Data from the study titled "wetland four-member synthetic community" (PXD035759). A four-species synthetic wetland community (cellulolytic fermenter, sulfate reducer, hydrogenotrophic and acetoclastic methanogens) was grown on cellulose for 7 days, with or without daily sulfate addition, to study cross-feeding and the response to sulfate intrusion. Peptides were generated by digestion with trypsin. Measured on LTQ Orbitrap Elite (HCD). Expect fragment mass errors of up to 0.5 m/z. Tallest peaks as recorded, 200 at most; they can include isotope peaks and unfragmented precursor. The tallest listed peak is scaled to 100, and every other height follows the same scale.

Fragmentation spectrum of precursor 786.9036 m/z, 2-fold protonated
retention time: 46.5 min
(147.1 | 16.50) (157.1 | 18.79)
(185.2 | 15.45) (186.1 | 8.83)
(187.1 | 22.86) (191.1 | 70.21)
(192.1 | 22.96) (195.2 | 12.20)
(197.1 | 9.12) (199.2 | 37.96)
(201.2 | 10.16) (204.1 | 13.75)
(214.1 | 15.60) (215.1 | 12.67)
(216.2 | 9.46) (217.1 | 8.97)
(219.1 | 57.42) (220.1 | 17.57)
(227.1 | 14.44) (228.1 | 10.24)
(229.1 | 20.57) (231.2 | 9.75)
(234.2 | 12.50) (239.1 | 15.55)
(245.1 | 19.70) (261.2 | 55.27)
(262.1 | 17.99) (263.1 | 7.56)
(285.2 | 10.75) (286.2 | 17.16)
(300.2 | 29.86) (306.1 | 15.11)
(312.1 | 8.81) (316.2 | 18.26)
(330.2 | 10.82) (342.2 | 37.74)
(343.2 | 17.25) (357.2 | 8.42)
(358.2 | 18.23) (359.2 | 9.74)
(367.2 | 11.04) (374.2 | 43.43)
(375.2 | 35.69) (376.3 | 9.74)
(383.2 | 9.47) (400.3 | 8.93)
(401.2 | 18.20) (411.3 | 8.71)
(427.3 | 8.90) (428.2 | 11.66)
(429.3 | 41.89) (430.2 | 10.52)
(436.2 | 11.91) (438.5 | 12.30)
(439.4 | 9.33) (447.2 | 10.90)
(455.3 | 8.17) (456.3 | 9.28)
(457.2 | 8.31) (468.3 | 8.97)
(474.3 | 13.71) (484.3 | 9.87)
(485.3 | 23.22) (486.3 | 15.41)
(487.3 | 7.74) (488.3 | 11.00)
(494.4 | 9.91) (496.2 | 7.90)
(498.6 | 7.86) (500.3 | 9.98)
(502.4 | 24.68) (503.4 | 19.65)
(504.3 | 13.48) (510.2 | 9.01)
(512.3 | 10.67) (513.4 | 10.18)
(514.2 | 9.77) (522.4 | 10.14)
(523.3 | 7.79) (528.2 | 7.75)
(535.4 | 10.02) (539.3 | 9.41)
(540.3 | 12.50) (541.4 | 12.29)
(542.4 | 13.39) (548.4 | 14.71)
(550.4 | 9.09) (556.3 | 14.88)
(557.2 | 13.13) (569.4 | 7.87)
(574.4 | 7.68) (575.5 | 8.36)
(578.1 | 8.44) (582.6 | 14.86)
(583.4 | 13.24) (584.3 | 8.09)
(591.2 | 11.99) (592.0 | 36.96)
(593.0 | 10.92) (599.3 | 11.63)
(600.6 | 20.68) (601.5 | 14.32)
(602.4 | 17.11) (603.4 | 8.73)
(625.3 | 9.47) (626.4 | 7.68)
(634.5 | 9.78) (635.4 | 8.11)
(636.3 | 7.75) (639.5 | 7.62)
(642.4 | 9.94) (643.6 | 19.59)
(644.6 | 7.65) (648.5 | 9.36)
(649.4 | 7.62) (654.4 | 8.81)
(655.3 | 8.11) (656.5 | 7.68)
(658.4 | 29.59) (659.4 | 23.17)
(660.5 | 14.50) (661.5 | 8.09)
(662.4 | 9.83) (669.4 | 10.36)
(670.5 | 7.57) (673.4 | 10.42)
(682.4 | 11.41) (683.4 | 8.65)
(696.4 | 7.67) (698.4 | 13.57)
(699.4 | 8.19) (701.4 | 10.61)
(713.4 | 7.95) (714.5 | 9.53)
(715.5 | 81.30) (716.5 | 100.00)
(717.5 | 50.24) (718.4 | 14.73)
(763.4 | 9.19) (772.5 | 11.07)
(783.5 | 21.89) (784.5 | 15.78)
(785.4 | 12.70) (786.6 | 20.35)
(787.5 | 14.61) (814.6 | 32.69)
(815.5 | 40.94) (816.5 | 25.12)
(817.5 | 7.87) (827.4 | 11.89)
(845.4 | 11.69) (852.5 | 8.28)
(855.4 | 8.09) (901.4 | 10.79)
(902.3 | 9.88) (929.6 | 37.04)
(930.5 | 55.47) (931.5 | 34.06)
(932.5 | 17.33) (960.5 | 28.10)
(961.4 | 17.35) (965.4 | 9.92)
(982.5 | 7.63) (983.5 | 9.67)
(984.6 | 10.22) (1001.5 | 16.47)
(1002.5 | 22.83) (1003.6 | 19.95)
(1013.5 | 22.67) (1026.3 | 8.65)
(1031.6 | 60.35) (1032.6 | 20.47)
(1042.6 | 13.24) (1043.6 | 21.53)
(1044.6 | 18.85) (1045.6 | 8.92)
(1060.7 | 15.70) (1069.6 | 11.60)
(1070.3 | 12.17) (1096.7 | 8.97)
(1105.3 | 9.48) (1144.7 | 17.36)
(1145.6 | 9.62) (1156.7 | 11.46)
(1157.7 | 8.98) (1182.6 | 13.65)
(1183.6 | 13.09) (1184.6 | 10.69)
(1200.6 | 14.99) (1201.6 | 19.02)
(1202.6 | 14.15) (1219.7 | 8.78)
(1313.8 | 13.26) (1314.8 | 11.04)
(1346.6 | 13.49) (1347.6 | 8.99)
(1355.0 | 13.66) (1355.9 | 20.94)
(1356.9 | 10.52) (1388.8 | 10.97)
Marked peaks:
| m/z | ion |
|---|---|
| 147.1 | y1 +K |
| 474.3 | y4 +DVL |
| 603.4 | y5 +E |
| 716.5 | y6 +L |
| 845.4 | y7 +E |
| 960.5 | y8 +D |
| 1031.6 | y9 +A |
| 1144.7 | y10 +I |
| 1388.8 | y12 +DE |
| 185.2 | b2 +IA |
| 300.2 | b3 +D |
| 429.3 | b4 +E |
| 542.4 | b5 +I |
| 456.3 | y4-H2O |
| 698.4 | y6-H2O |
| 157.1 | a2 |
| 430.2 | b4 isotope |
| 717.5 | y6 isotope |
| 961.4 | y8 isotope |
| 1032.6 | y9 isotope |
| 1145.6 | y10 isotope |
ID: IADEIADELEDVLK - almost certain
Calculated mass: 1571.7930 Da | Precursor mass error: -0.2 ppm | Intensity explained: 16% | Bonds covered: 10 of 13 | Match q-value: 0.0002 | Species: Ruminiclostridium cellulolyticum | Residues the ladder does not order: I1-A2, D11-L13